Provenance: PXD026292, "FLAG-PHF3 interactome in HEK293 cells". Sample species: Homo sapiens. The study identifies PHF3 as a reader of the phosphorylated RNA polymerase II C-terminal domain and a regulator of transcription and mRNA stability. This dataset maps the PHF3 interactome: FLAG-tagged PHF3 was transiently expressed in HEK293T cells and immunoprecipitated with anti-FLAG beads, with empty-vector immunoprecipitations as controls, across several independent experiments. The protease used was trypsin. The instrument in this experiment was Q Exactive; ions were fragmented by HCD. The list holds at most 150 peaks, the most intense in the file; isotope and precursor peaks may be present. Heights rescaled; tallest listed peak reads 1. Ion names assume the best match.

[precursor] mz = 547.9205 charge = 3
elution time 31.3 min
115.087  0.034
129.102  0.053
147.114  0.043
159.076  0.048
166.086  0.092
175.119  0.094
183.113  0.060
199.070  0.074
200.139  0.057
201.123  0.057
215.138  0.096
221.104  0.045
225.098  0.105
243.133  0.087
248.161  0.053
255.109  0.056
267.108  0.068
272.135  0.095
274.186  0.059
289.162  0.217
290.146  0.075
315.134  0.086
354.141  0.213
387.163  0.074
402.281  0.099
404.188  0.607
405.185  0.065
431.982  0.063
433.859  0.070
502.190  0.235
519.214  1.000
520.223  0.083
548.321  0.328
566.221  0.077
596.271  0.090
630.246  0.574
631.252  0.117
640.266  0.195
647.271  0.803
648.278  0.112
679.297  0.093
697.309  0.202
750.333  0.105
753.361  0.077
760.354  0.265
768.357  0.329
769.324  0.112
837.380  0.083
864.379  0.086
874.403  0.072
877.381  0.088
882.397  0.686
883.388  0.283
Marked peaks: 289.162 y2, 404.188 y3, 519.214 y4, 647.271 y5, 760.354 y6, 874.403 y7, 243.133 b2, 596.271 b5, 697.309 b6, 768.357 b7, 882.397 b8, 272.135 y2-NH3, 387.163 y3-NH3, 502.190 y4-NH3, 630.246 y5-NH3, 315.134 y5-H2O++, 679.297 b6-H2O, 750.333 b7-H2O, 864.379 b8-H2O, 215.138 a2, 225.098 internal SH, 267.108 internal HE, 354.141 internal ESH, 631.252 y5-NH3 isotope, 648.278 y5 isotope
Call: IESHETANLQDDRN [almost certain]
Modified residues: none; Molecular formula: C65H104N22O28; Theoretical neutral mass: 1640.7390 Da; Precursor mass error: +0.4 ppm; Bonds covered: 9 of 13; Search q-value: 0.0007; Precursor neutral mass: 1640.740 Da; Termini: one end was not made by the enzyme; Order not fixed by the main ion series: I1-E2, S3-E5, R13-N14